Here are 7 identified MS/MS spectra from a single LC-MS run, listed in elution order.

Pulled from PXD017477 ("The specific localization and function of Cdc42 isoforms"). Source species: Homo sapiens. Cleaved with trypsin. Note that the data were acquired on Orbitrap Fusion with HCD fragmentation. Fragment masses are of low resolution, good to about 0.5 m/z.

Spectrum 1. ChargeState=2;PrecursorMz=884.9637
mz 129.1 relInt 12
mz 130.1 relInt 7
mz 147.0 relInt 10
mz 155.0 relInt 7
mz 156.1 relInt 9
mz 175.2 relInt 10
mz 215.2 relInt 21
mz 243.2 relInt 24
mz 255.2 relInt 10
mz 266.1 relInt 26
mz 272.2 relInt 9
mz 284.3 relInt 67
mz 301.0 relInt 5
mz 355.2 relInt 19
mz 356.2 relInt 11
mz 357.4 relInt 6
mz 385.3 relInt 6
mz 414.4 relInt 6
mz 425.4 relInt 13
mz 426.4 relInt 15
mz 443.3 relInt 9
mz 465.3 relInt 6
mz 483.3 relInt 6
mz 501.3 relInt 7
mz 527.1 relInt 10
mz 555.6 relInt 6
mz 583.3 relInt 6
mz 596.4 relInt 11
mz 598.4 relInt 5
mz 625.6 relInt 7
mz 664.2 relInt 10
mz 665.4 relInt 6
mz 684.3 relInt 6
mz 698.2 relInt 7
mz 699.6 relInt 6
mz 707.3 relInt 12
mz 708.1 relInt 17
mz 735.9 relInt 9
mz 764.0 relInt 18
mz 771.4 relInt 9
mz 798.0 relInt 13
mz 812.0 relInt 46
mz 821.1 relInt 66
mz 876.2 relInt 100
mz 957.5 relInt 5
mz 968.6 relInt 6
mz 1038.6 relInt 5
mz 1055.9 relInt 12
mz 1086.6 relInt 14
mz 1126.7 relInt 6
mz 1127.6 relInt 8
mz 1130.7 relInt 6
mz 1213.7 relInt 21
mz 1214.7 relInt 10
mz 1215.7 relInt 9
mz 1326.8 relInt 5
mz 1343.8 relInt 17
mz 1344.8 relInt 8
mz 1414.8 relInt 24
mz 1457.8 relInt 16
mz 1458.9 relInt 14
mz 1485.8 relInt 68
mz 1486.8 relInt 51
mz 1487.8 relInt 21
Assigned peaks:
* 129.1 = y1-H2O
* 147.0 = y1
* 215.2 = a2
* 243.2 = b2
* 284.3 = y2
* 355.2 = y3
* 425.4 = b4-H2O
* 426.4 = y4
* 443.3 = b4
* 598.4 = y11-H2O 2+
* 664.2 = y12 2+
* 665.4 = y6-H2O
* 764.0 = y14 2+
* 812.0 = b15 2+
* 876.2 = precursor-H2O 2+
* 957.5 = b9
* 968.6 = y8
* 1038.6 = y9-NH3
* 1086.6 = b10
* 1126.7 = y10
* 1213.7 = y11
* 1214.7 = b11
* 1215.7 = b11 iso1
* 1343.8 = b12
* 1344.8 = b12 iso1
* 1414.8 = b13
* 1457.8 = a14
* 1485.8 = b14
* 1486.8 = b14 iso1
Candidate peptides:
* EILSLSASREQEAAHK (prob. 0.99)
Mods: none | Precursor error: +0.7 ppm | Backbone bonds with an ion: 12 of 15 | From protein: Ras GTPase-activating-like protein IQGAP3 (IQGAP3, Q86VI3)

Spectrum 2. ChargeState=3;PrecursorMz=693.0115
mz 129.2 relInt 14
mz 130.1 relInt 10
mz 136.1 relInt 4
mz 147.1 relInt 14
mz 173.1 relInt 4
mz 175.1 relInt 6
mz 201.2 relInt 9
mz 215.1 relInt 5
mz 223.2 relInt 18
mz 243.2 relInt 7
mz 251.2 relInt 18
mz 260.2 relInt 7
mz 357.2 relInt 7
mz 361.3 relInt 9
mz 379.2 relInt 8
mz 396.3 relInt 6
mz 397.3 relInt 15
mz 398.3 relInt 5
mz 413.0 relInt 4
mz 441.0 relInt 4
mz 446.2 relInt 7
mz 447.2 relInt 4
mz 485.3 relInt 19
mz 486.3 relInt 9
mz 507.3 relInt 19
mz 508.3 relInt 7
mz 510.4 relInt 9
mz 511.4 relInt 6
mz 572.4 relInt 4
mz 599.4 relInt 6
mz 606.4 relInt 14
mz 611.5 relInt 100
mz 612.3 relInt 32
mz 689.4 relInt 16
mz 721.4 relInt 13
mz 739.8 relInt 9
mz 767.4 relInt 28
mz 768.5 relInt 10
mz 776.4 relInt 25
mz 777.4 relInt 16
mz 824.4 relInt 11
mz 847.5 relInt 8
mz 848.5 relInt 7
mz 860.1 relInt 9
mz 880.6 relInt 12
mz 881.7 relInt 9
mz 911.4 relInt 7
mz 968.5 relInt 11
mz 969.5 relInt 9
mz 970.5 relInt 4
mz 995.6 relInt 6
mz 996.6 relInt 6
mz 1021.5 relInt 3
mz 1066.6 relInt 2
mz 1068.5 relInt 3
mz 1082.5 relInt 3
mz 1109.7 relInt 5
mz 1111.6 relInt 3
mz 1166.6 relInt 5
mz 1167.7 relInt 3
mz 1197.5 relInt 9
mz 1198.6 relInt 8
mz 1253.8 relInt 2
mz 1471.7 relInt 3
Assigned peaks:
* 129.2 = y1-H2O
* 147.1 = y1
* 223.2 = a2
* 243.2 = y2-NH3
* 251.2 = b2
* 260.2 = y2
* 361.3 = b6 2+ or b3-H2O
* 379.2 = b3
* 397.3 = y3
* 398.3 = y3 iso1
* 441.0 = y7 2+
* 507.3 = b4
* 508.3 = b4 iso1
* 510.4 = y4
* 599.4 = b11 2+
* 606.4 = b5
* 721.4 = b6
* 767.4 = y6
* 768.5 = y6 iso1
* 824.4 = b7
* 880.6 = y7
* 881.7 = y7 iso1
* 911.4 = b8
* 968.5 = b9
* 969.5 = b9 iso1
* 995.6 = y8
* 1082.5 = b10
* 1109.7 = y9
* 1166.6 = y10
* 1167.7 = y10 iso1
* 1197.5 = b11
* 1198.6 = b11 iso1
* 1253.8 = y11
* 1471.7 = y13
Candidate peptides:
* HIQQVDCSGNDLEQLHIK (prob. 0.90)
From protein: Nuclear pore complex protein Nup98-Nup96 (NUP98, P52948)

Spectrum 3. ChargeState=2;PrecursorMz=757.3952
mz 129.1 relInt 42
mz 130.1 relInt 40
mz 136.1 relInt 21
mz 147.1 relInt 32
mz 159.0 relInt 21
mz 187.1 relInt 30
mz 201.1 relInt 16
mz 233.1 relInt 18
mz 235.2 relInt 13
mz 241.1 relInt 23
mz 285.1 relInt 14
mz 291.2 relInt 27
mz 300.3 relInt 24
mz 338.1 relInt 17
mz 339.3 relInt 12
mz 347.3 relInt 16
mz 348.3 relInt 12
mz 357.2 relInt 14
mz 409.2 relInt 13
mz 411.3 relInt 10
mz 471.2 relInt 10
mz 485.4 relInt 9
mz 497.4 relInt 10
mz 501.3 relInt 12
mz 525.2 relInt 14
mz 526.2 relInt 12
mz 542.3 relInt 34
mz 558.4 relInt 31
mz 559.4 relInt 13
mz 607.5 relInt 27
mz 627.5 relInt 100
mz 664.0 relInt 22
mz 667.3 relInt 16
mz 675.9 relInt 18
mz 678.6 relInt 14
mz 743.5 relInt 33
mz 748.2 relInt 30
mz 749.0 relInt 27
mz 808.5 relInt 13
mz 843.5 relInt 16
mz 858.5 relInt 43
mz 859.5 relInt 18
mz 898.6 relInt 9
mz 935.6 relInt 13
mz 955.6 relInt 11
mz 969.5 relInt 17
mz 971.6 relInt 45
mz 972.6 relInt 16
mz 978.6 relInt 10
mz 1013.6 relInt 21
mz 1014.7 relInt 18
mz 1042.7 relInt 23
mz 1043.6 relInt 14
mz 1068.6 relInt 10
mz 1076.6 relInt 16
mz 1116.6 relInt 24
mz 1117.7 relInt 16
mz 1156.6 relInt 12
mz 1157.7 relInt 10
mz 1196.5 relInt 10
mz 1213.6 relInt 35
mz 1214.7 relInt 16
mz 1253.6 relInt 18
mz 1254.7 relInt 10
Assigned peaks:
* 129.1 = y1-H2O
* 147.1 = y1
* 233.1 = a2
* 347.3 = y3
* 501.3 = b4
* 627.5 = y12 2+
* 748.2 = precursor-H2O 2+
* 843.5 = y8
* 955.6 = b9
* 1013.6 = y10
* 1068.6 = b10
* 1116.6 = y11
* 1117.7 = y11 iso1
* 1253.6 = y12
* 1254.7 = y12 iso1
Candidate peptides:
* YPHCAVNGLLVAEK (prob. 0.90)
From protein: ER membrane protein complex subunit 8 (EMC8, O43402)

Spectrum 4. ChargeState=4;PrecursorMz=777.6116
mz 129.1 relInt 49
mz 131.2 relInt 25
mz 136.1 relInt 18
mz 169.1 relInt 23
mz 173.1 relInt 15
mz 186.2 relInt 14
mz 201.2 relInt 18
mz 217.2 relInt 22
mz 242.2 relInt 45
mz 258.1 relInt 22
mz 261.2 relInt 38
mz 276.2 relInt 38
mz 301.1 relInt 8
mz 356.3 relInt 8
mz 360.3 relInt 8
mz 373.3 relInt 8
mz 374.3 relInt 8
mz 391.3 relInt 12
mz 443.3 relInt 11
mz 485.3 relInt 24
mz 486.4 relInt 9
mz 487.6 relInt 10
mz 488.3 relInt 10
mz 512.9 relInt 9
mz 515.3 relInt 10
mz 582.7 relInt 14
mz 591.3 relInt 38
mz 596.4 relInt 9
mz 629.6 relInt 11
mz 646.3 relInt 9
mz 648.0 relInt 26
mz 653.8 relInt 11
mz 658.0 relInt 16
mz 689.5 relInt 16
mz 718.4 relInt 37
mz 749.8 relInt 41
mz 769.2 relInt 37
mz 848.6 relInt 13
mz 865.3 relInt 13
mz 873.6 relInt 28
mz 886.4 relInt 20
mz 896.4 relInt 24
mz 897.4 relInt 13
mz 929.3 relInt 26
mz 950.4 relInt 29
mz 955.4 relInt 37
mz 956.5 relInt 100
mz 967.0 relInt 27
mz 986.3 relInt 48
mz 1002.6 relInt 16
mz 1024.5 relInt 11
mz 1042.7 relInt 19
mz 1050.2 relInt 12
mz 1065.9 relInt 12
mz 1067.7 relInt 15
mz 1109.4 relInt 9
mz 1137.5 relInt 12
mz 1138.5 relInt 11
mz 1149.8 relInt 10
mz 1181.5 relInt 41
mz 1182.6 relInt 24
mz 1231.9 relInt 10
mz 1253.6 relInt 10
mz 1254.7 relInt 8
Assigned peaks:
* 129.1 = y1-H2O
* 242.2 = b2
* 258.1 = y2-H2O
* 276.2 = y2
* 356.3 = b3
* 373.3 = y3-H2O
* 391.3 = y3
* 512.9 = b9 2+
* 658.0 = y18 3+
* 718.4 = y6
* 873.6 = y16 2+ or b24 3+
* 956.5 = y26 3+ or y9-H2O
* 986.3 = y18 2+
* 1024.5 = b9
* 1042.7 = y19 2+
* 1067.7 = b19 2+
* 1137.5 = b10
Candidate peptides:
* LQNGDLDHMIPQHCSSELDGKAPMVDEK (prob. 0.90)
From protein: Metal cation symporter ZIP14 (SLC39A14, Q15043)

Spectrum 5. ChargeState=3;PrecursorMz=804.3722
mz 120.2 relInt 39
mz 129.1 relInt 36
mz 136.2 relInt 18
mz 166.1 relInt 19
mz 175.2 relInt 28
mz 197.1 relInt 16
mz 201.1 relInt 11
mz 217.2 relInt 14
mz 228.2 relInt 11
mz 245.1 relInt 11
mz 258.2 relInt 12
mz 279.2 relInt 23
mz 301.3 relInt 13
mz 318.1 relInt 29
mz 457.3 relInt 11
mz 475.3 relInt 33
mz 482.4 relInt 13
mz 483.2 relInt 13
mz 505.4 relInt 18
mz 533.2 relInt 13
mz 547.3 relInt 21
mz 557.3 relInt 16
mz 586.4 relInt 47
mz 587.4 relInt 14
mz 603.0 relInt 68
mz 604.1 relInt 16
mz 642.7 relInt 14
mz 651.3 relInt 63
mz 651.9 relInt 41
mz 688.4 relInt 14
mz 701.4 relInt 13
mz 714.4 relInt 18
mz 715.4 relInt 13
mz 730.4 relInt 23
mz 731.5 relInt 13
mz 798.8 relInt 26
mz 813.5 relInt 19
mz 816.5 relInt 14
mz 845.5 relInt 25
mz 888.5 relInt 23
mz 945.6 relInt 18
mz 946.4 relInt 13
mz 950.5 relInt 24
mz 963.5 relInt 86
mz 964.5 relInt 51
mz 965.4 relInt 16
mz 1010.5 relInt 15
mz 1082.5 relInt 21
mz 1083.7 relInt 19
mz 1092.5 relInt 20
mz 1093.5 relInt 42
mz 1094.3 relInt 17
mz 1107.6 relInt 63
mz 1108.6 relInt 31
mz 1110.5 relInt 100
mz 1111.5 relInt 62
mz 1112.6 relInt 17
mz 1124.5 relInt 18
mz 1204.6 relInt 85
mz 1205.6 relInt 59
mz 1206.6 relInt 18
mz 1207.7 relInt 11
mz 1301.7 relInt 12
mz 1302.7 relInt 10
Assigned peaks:
* 120.2 = immonium F
* 129.1 = y1-H2O
* 136.2 = immonium Y
* 258.2 = y2-NH3
* 457.3 = y4-H2O
* 475.3 = y4
* 482.4 = b8 2+
* 533.2 = b4
* 603.0 = y10 2+
* 651.3 = y11 2+
* 701.4 = b6-H2O or b12 2+
* 798.8 = precursor-H2O 3+
* 963.5 = b8
* 964.5 = b8 iso1
* 1010.5 = y8
* 1092.5 = b9-H2O
* 1107.6 = y9
* 1108.6 = y9 iso1
* 1110.5 = b9
* 1111.5 = b9 iso1
* 1204.6 = y10
* 1205.6 = y10 iso1
* 1301.7 = y11
* 1302.7 = y11 iso1
Candidate peptides:
* FTFHSVEDFPPPDEYKPCQK (prob. 0.90)
From protein: WAS/WASL-interacting protein family member 3 (WIPF3, A6NGB9)

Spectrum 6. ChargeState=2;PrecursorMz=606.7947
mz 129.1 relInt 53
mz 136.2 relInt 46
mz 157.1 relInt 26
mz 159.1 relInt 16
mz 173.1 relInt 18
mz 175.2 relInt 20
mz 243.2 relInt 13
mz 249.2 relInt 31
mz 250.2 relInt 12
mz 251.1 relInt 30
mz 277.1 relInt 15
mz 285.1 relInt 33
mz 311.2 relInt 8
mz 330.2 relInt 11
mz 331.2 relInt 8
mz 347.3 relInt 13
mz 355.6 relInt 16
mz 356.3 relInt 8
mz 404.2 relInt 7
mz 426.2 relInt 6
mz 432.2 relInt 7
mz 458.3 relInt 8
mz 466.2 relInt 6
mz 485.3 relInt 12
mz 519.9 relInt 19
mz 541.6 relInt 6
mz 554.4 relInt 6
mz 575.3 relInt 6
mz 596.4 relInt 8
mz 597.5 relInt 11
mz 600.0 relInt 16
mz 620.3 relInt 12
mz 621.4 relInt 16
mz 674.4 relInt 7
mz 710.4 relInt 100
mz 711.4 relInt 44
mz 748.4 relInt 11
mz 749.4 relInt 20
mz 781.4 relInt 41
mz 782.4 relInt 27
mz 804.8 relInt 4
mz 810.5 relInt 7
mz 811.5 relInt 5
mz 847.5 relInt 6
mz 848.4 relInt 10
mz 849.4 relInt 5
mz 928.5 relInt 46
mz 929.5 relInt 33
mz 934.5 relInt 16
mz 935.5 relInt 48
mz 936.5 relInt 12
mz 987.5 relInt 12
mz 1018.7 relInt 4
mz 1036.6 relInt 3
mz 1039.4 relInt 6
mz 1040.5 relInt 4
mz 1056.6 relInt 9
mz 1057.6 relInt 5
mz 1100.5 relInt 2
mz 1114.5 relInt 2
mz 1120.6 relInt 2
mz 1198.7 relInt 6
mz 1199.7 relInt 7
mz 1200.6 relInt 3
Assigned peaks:
* 129.1 = a2
* 157.1 = b2
* 175.2 = y1
* 285.1 = b3
* 355.6 = y6 2+
* 404.2 = a4
* 432.2 = b4
* 466.2 = y4
* 485.3 = b5-H2O
* 519.9 = y9-H2O 2+
* 596.4 = y5-NH3
* 710.4 = y6
* 711.4 = y6 iso1
* 781.4 = y7
* 928.5 = y8
* 929.5 = y8 iso1
* 935.5 = b9
* 936.5 = b9 iso1
* 1039.4 = y9-NH3
* 1040.5 = y9-NH3 iso1
* 1056.6 = y9
* 1057.6 = y9 iso1
Candidate peptides:
* GVQFAPFSTCR (prob. 0.90)
From protein: Alkyldihydroxyacetonephosphate synthase, peroxisomal (AGPS, O00116)

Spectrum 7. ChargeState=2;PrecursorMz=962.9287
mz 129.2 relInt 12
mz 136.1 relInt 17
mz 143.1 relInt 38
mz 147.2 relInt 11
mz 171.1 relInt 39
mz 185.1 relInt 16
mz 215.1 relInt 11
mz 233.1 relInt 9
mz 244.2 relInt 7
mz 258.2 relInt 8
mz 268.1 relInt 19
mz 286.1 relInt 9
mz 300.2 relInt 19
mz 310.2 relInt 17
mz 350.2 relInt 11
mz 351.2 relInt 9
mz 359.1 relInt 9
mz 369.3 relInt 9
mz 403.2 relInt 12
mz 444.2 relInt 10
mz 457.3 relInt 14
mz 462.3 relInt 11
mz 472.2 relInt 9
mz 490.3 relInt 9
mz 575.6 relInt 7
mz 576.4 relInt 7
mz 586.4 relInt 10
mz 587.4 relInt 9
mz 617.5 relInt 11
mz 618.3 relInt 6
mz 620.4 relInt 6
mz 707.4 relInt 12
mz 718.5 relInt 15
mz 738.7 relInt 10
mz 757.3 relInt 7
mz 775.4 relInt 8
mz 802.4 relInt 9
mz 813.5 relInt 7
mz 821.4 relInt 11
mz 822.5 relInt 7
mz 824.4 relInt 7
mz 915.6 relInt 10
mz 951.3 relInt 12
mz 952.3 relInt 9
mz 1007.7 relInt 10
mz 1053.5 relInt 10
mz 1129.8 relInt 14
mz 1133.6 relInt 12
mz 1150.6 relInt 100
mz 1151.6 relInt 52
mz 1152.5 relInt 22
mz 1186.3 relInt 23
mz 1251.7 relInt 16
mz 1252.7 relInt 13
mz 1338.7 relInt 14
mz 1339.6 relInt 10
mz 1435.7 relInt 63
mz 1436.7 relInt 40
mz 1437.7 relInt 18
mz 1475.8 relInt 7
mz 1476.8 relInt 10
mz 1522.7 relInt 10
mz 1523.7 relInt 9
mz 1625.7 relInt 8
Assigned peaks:
* 129.2 = y1-H2O
* 136.1 = immonium Y
* 143.1 = a2
* 147.2 = y1
* 171.1 = b2
* 300.2 = b3
* 310.2 = y2
* 403.2 = b4
* 457.3 = y3
* 462.3 = a5
* 472.2 = b5-H2O
* 490.3 = b5
* 575.6 = y9 2+
* 620.4 = y4
* 707.4 = y5
* 718.5 = y12 2+
* 757.3 = b8-H2O
* 775.4 = b8
* 813.5 = y14 2+
* 821.4 = y6
* 822.5 = y6 iso1
* 1053.5 = y8
* 1133.6 = y9-NH3
* 1150.6 = y9
* 1151.6 = y9 iso1
* 1251.7 = y10
* 1252.7 = y10 iso1
* 1338.7 = y11
* 1339.6 = y11 iso1
* 1435.7 = y12
* 1436.7 = y12 iso1
* 1522.7 = y13
* 1523.7 = y13 iso1
* 1625.7 = y14
Candidate peptides:
* GLECSPSTPTMNSYFYK (prob. 0.90)
From protein: Protein VAC14 homolog (VAC14, Q08AM6)